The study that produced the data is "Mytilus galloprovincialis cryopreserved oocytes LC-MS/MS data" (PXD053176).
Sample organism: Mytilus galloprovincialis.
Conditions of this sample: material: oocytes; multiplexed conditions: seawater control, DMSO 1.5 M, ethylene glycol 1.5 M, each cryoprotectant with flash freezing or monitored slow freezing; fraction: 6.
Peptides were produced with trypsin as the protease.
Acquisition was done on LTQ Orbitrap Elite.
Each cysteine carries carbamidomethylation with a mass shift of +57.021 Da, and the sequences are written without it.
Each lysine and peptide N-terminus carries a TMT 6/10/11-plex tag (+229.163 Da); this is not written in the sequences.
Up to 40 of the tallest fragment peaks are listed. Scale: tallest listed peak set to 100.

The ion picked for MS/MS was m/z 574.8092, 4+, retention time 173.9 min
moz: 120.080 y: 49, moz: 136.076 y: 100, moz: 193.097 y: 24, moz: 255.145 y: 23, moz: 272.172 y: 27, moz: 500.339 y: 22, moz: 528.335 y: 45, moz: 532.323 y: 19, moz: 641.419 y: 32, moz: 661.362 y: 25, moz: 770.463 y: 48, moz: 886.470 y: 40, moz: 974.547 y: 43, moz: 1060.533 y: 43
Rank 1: LGGALEFGYVSSPQEFIPR
Match confidence: confident
Mods: only the fixed ones
Chemical formula: C104[13C]4H163N24[15N]O30
Calculated monoisotopic mass: 2295.2102 Da
Mass error: -1.1 ppm
Bond coverage: 9 of 18
Protein: Vitellogenin (MGAL_10B083961, A0A8B6F3S5)
Position in protein: 733-751
Observed mass: 2295.208 Da
Identified fragments:
immonium F	120.080
immonium Y	136.076
y2-NH3	255.145
y2	272.172
a4	500.339
b4	528.335
y4	532.323
b5	641.419
y5	661.362
b6	770.463
y7	886.470
b8	974.547
y9	1060.533